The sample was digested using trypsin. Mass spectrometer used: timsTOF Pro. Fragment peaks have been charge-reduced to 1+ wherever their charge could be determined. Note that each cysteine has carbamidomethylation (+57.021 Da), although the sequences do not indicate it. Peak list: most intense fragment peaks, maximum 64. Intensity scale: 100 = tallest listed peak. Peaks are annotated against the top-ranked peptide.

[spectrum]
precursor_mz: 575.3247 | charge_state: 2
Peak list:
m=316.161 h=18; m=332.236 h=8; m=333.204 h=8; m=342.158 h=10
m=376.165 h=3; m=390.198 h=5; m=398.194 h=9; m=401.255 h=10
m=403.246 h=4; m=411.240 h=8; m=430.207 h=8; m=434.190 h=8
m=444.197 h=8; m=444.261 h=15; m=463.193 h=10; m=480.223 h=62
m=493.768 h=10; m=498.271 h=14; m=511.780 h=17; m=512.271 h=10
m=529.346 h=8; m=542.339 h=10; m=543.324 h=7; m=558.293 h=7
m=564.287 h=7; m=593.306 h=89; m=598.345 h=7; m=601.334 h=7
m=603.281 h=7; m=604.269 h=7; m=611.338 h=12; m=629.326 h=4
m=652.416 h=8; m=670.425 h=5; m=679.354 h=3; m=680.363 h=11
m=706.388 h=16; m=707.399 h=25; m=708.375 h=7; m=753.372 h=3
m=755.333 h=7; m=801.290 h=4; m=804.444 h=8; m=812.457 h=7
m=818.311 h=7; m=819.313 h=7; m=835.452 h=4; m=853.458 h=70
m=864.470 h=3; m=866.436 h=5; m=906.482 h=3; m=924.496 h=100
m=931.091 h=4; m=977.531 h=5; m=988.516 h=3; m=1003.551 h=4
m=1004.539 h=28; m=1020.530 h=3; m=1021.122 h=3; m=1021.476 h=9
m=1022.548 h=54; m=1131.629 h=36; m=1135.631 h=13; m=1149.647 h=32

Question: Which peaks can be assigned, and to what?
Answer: 376.165 [y_3-NH3]; 444.261 [b_4]; 463.193 [y_4-NH3]; 480.223 [y_4]; 593.306 [y_5]; 652.416 [b_6-H2O]; 670.425 [b_6]; 706.388 [y_6]; 835.452 [y_7-H2O]; 853.458 [y_7]; 906.482 [y_8-H2O]; 924.496 [y_8]; 1149.647 [prec]

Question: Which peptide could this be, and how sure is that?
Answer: KPAFILSSMR
How sure: 99%
Close rivals: none

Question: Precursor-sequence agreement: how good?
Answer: The error is -2.4 ppm, given a calculated m/z of 575.3261.

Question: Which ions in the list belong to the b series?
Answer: b4 and b6.

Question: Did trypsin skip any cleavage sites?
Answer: The peptide contains none.